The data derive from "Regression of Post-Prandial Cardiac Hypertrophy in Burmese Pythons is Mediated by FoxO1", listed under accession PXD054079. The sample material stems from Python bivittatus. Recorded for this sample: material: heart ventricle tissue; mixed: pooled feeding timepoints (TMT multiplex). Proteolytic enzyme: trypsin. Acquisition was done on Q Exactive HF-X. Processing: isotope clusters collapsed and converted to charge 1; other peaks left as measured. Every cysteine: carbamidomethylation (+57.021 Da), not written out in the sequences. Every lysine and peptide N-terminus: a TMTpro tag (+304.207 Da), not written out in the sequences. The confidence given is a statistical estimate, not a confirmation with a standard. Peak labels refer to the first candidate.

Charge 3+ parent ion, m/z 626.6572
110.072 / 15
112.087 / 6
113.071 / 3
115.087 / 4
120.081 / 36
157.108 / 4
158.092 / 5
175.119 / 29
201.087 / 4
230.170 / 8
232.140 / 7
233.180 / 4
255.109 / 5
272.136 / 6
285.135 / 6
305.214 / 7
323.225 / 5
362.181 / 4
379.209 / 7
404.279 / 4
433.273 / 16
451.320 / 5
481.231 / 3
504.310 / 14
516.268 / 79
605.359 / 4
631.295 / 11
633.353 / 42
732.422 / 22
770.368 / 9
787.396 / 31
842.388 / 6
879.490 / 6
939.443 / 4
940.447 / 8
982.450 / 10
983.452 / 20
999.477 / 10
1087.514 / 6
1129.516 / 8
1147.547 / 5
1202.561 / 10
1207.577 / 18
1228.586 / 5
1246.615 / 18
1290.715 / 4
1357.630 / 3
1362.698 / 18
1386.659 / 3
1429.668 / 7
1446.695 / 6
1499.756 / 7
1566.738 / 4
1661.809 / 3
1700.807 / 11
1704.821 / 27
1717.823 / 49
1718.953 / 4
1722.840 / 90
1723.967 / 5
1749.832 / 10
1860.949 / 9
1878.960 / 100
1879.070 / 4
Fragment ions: 175.12 [y1 +R]; 232.14 [y2 +G]; 379.21 [y3 +F]; 516.27 [y4 +H]; 631.30 [y5 +D]; 787.40 [y6 +R]; 999.48 [y8 +PD]; 433.27 [b1 +Q]; 504.31 [b2 +A]; 633.35 [b3 +E]; 732.42 [b4 +V]; 879.49 [b5 +F]; 1362.70 [b9]; 1499.76 [b10 +H]; 157.11 [y1-H2O]; 158.09 [y1-NH3]; 362.18 [y3-NH3]; 770.37 [y6-NH3]; 982.45 [y8-NH3]; 1129.52 [y9-NH3]; 1228.59 [y10-NH3]; 1357.63 [y11-NH3]; 605.36 [a3]; 201.09 [internal AE]; 272.14 [internal DR]; 285.14 [internal HF]; 110.07 [imm. H]; 112.09 [imm. R-NH3]; 120.08 [imm. F]; 305.21 [cleaved tag]
Match: QAEVFPDRDHFGR (99%)
Elemental formula: C77[13C]7H125N23[15N]2O24
Monoisotopic mass: 1876.9505 Da
Precursor error: -0.4 ppm
Intensity explained: 48%
From protein: Methylcrotonoyl-CoA carboxylase beta chain, mitochondrial (MCCC2, A0A9F5IXV2)
Residues: 133-145
Organism: Python bivittatus